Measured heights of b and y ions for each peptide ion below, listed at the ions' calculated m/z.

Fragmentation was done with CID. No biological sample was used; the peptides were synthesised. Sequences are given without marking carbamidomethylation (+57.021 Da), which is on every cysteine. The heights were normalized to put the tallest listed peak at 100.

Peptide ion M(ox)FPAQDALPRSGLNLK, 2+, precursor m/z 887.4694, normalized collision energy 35
260.20:1 "y(2)"
295.11:3 "b(2)"
374.24:3 "y(3)"
392.16:3 "b(3)"
463.20:5 "b(4)"
487.32:1 "y(4)"
499.31:3 "y(9)++"
534.83:1 "y(10)++"
544.35:5 "y(5)"
572.28:2 "b(10)++"
591.26:4 "b(5)"
592.34:4 "y(11)++"
615.80:3 "b(11)++"
631.38:7 "y(6)"
644.31:3 "b(12)++"
656.37:8 "y(12)++"
691.89:1 "y(13)++"
700.85:2 "b(13)++"
706.29:15 "b(6)"
740.42:100 "y(14)++"
757.87:18 "b(14)++"
777.32:11 "b(7)"
787.48:6 "y(7)"
813.95:4 "y(15)++"
814.42:26 "b(15)++"
890.41:1 "b(8)"
987.46:4 "b(9)"
997.62:15 "y(9)"
1068.65:48 "y(10)"
1143.56:4 "b(10)"
1183.68:23 "y(11)"
1230.59:5 "b(11)"
1287.61:3 "b(12)"
1311.74:7 "y(12)"
1382.78:2 "y(13)"
1400.70:5 "b(13)"
1479.83:15 "y(14)"
1514.74:3 "b(14)"
1626.90:1 "y(15)"
1627.83:4 "b(15)"

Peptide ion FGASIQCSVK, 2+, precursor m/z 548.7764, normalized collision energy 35
205.10:35 "b(2)"
246.18:3 "y(2)"
276.13:21 "b(3)"
311.15:2 "y(5)++"
333.21:10 "y(3)"
363.17:10 "b(4)"
367.70:4 "y(6)++"
411.21:4 "y(7)++"
446.73:30 "y(8)++"
475.24:7 "y(9)++"
476.25:15 "b(5)"
493.24:38 "y(4)"
604.31:16 "b(6)"
621.30:100 "y(5)"
734.39:50 "y(6)"
764.34:2 "b(7)"
821.42:89 "y(7)"
851.37:2 "b(8)"
892.46:33 "y(8)"
949.48:22 "y(9)"
950.44:17 "b(9)"

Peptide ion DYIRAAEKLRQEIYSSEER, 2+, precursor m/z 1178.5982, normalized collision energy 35
392.18:1 "b(3)"
433.20:1 "y(3)"
520.24:1 "y(4)"
548.28:1 "b(4)"
607.27:1 "y(5)"
608.84:1 "b(10)++"
619.32:1 "b(5)"
690.36:1 "b(6)"
705.35:1 "y(11)++"
737.39:1 "b(12)++"
769.40:1 "y(12)++"
770.33:1 "y(6)"
793.94:1 "b(13)++"
819.40:8 "b(7)"
833.92:1 "y(13)++"
869.44:1 "y(14)++"
875.47:1 "b(14)++"
883.42:5 "y(7)"
904.96:1 "y(15)++"
918.98:1 "b(15)++"
947.49:1 "b(8)"
962.50:1 "b(16)++"
983.01:1 "y(16)++"
1012.46:2 "y(8)"
1027.02:11 "b(17)++"
1039.55:2 "y(17)++"
1060.58:2 "b(9)"
1091.54:100 "b(18)++"
1121.08:68 "y(18)++"
1140.52:28 "y(9)"
1216.68:2 "b(10)"
1296.62:1 "y(10)"
1344.74:1 "b(11)"
1409.70:1 "y(11)"
1473.78:1 "b(12)"
1537.80:4 "y(12)"
1586.86:1 "b(13)"
1666.84:1 "y(13)"
1737.88:1 "y(14)"
1749.93:1 "b(14)"
1808.91:1 "y(15)"
1836.96:1 "b(15)"
1923.99:1 "b(16)"
1965.01:1 "y(16)"

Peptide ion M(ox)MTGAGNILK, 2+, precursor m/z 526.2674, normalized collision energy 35
260.20:9 "y(2)"
279.08:54 "b(2)"
308.19:2 "y(6)++"
373.28:7 "y(3)"
380.13:28 "b(3)"
387.23:2 "y(8)++"
437.15:9 "b(4)"
452.75:6 "y(9)++"
487.32:12 "y(4)"
508.19:99 "b(5)"
544.35:25 "y(5)"
565.21:4 "b(6)"
615.38:12 "y(6)"
672.40:76 "y(7)"
679.25:6 "b(7)"
773.45:100 "y(8)"
792.34:8 "b(8)"
904.49:10 "y(9)"
905.42:14 "b(9)"

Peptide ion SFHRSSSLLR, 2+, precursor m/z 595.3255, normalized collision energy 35
175.12:27 "y(1)"
235.11:2 "b(2)"
288.18:7 "y(5)++"
288.20:7 "y(2)"
308.15:3 "b(5)++"
372.17:18 "b(3)"
395.19:4 "b(7)++"
401.29:8 "y(3)"
409.75:12 "y(7)++"
451.73:26 "b(8)++"
478.28:17 "y(8)++"
488.32:10 "y(4)"
508.27:24 "b(9)++"
528.27:19 "b(4)"
551.81:12 "y(9)++"
575.35:27 "y(5)"
615.30:3 "b(5)"
662.38:100 "y(6)"
702.33:8 "b(6)"
789.36:8 "b(7)"
818.48:6 "y(7)"
902.45:60 "b(8)"
1015.53:85 "b(9)"